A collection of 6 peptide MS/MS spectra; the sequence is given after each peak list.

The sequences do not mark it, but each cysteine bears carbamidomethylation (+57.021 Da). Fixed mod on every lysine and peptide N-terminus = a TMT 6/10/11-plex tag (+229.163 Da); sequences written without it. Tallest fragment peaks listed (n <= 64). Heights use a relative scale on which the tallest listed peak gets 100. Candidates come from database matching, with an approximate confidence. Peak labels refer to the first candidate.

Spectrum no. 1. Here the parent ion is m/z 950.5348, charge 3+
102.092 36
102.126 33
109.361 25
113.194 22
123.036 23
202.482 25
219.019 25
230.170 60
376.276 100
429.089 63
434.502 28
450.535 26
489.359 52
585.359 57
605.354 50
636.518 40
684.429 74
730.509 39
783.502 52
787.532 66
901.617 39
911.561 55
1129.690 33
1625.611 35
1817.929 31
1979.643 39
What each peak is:
y1+	376.276
b5+	684.429
y5+	787.532
intact tag	230.170
b4+	585.359
b7+	911.561
b6+	783.502
y2+	489.359
y4+	730.509
Peptide call: VANAVVQNAEQGPNAEQLGQLLK - probable
Chemical formula: C118[13C]8H211N33[15N]2O39
Share of listed intensity explained: 49%
Cleavages seen: 8 of 22
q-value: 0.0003
Neutral mass: 2848.583 Da
Order taken from the database: V1-A4, N8-L18, Q20-L21

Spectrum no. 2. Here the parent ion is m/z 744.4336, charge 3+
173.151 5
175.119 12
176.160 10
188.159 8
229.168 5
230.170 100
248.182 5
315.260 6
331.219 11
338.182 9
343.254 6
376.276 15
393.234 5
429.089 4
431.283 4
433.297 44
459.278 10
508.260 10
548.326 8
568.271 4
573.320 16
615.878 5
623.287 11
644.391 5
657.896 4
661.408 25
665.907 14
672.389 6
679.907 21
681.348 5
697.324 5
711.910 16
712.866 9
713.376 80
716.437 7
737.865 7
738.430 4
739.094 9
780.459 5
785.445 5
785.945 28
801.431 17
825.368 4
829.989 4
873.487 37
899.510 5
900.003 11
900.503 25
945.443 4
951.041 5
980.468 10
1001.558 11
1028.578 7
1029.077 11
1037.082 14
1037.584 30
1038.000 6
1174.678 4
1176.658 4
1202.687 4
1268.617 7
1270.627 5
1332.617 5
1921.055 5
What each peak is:
intact tag	230.170
y2+	433.297
y6+	873.487
b10++	785.945
y4+	661.408
b6+	900.503
b8++	679.907
b5+	801.431
b3+	573.320
y1+	376.276
b1+	331.219
b12++	900.003
b2+	459.278
y3+	548.326
b4+	672.389
y10++	780.459
a4+	644.391
y7++	615.878
y13++	951.041
prec-H2O+++	738.430
y11++	829.989
a2+	431.283
Peptide call: TQNVEVTKPDIDGK - secure
Chemical formula: C89[13C]12H170N21[15N]3O31
Share of listed intensity explained: 51%
Cleavages seen: 12 of 13
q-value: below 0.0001
Neutral mass: 2230.279 Da
Order taken from the database: P9-D10

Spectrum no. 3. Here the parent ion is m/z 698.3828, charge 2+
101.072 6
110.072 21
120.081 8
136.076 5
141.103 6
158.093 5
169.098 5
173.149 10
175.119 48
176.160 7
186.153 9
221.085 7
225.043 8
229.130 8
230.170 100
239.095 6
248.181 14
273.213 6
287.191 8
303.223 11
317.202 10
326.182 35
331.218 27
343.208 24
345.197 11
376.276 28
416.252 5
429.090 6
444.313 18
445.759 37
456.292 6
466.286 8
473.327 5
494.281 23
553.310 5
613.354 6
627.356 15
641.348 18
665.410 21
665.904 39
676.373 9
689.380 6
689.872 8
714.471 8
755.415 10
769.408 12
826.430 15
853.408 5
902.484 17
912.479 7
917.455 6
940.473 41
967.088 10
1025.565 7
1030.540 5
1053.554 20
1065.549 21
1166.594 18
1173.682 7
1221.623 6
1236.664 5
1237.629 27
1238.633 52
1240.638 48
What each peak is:
intact tag	230.170
y1+	175.119
b6+	940.473
y3-NH3+	326.182
b1+	331.218
y3+	343.208
b2+	494.281
y9+	1065.549
b7+	1053.554
b3+	641.348
y8+	902.484
y6+	627.356
b5+	826.430
b4+	769.408
a1+	303.223
y7+	755.415
y2-NH3+	229.130
prec-NH3++	689.872
a2+	466.286
imm. F	120.081
a6+	912.479
a7+	1025.565
internal PA-CO	141.103
imm. Q	101.072
a3+	613.354
y4+	456.292
prec-H2O++	689.380
imm. Y	136.076
y1-NH3+	158.093
y5-NH3+	553.310
internal PA	169.098
Peptide call: TYFQGNLPAR - secure
Chemical formula: C61[13C]4H99N16[15N]O17
Share of listed intensity explained: 52%
Cleavages seen: 8 of 9
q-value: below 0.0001
Neutral mass: 1394.751 Da
Order taken from the database: P8-A9

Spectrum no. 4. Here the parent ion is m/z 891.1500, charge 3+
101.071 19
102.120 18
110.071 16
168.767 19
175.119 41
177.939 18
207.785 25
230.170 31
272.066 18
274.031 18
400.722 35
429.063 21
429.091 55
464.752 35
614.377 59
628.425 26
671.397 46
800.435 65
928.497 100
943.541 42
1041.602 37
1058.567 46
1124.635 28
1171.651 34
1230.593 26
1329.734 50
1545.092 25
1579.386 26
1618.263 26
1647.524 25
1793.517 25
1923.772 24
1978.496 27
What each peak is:
b7+	928.497
b6+	800.435
b4+	614.377
y12+	1329.734
b5+	671.397
y9+	1058.567
y8+	943.541
y1+	175.119
b8+	1041.602
y10+	1171.651
intact tag	230.170
b9-H2O+	1124.635
y5+	628.425
imm. Q	101.071
Peptide call: DLGVGEQITTVSAIDADELQLVR - probable
Chemical formula: C112[13C]4H196N29[15N]O41
Share of listed intensity explained: 56%
Cleavages seen: 11 of 22
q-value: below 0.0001
Neutral mass: 2670.428 Da
Order taken from the database: D1-V4, T9-V11, S12-A13, A16-E18, L19-V22

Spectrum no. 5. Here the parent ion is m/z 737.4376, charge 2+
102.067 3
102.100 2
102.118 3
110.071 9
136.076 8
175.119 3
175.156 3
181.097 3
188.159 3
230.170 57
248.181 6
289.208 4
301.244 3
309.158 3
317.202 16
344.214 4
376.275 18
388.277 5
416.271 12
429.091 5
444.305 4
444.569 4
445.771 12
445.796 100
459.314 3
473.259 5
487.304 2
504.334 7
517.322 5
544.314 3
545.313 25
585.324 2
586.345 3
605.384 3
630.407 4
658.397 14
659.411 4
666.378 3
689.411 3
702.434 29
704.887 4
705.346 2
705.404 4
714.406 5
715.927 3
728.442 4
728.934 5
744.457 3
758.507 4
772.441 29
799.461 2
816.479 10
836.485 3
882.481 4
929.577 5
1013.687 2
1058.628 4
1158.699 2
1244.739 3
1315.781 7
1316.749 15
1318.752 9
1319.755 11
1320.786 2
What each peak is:
intact tag	230.170
b5+	772.441
y4+	702.434
b3+	545.313
y1+	376.275
b1+	317.202
b4+	658.397
b2+	416.271
y5+	816.479
y2+	504.334
a2+	388.277
a3+	517.322
a4+	630.407
a1+	289.208
y3+	605.384
y2-NH3+	487.304
Peptide call: SVELNPTQK - secure
Chemical formula: C59[13C]8H114N14[15N]2O20
Share of listed intensity explained: 44%
Cleavages seen: 8 of 8
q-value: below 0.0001
Neutral mass: 1472.861 Da
Order taken from the database: none

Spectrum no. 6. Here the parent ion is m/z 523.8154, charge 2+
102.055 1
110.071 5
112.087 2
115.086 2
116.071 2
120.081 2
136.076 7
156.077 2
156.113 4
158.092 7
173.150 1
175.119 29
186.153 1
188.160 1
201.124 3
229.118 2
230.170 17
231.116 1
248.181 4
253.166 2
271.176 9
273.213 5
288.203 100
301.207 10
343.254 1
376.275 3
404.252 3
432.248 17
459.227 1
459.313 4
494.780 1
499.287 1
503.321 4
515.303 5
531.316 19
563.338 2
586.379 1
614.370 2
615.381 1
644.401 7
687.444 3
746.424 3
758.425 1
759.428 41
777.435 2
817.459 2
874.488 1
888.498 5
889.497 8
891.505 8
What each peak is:
y2+	288.203
b5+	759.428
y1+	175.119
b3+	531.316
b2+	432.248
intact tag	230.170
b1+	301.207
y2-NH3+	271.176
y1-NH3+	158.092
b4+	644.401
prec-NH3++	515.303
a1+	273.213
a3+	503.321
y6+	746.424
internal LD-CO	201.124
a2+	404.252
imm. R-NH3	112.087
internal LD	229.118
y5+	615.381
internal MV	231.116
internal MVLD	459.227
y4-NH3+	499.287
Peptide call: AMVLDLR - secure
Chemical formula: C43[13C]4H84N11[15N]O12S
Share of listed intensity explained: 78%
Cleavages seen: 6 of 6
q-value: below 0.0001
Neutral mass: 1045.616 Da
Order taken from the database: none

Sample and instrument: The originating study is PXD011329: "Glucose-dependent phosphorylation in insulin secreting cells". The sample is from Rattus norvegicus. The study asks how glucose stimulation changes protein phosphorylation and kinase activity over time in insulin-secreting rat beta-cells. INS-1E cells were exposed to high glucose (16.7 mM) or kept at low glucose (2.5 mM) for 5, 30 and 60 min. Samples were TMT10plex-multiplexed, so each run holds several conditions, and both phospho-enriched and non-enriched fractions were analysed. For digestion, trypsin was used. Instrument for these spectra: LTQ Orbitrap Elite.